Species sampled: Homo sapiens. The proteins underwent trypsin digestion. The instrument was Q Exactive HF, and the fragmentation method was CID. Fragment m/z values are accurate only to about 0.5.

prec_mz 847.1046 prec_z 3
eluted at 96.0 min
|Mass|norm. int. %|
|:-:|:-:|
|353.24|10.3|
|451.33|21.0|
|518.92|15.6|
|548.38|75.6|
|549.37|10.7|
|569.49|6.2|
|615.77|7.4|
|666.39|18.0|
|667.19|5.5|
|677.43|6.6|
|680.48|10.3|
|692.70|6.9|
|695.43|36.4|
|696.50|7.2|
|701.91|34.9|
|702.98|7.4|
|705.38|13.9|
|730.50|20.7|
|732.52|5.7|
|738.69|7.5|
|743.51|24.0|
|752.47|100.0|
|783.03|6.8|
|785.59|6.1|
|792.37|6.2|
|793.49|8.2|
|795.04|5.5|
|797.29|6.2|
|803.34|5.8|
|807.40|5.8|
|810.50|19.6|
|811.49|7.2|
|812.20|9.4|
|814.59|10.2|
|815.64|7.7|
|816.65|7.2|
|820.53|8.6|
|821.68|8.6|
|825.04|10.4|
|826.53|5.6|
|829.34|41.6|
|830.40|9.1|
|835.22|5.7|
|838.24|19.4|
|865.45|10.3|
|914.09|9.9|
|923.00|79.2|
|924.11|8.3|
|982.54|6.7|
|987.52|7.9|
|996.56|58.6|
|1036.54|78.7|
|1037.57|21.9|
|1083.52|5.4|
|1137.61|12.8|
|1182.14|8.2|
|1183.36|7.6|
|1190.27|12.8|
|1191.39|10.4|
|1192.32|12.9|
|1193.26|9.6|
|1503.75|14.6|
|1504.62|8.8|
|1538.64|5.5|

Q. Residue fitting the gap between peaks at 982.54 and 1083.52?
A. The interval measures 100.98 and matches threonine (T), residue mass 101.05.

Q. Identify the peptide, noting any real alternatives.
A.
#1 (tmtpro)-REDGGYTFTATPEDFPK(tmtpro) (prob. 99%)

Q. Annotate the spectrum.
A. b3^2 at 353.24 | y1 at 451.33 | y6^2 at 518.92 | y2 at 548.38 | y2 isotope at 549.37 | y7^2 at 569.49 | b8^2 at 615.77 | b9^2 at 666.39 | y3 at 695.43 | y3 isotope at 696.50 | b10^2 at 701.91 | b3 at 705.38 | b11-H2O^2 at 743.51 | b11^2 at 752.47 | y4-NH3 at 793.49 | y4 at 810.50 | y4 isotope at 811.49 | b13^2 at 865.45 | b14-H2O^2 at 914.09 | b14^2 at 923.00 | b6 at 982.54 | b15-H2O^2 at 987.52 | b15^2 at 996.56 | y6 at 1036.54 | y6 isotope at 1037.57 | b7 at 1083.52 | y7 at 1137.61 | b11 at 1503.75 | b11 isotope at 1504.62

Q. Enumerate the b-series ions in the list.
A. b3, b6, b7, b8, b9, b10, b11, b13, b14 and b15.

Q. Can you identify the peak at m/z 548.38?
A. That peak, m/z 548.38, is y2: the last 2 residues (PK), charge 1+.

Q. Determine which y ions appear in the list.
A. y1, y2, y3, y4, y6 and y7.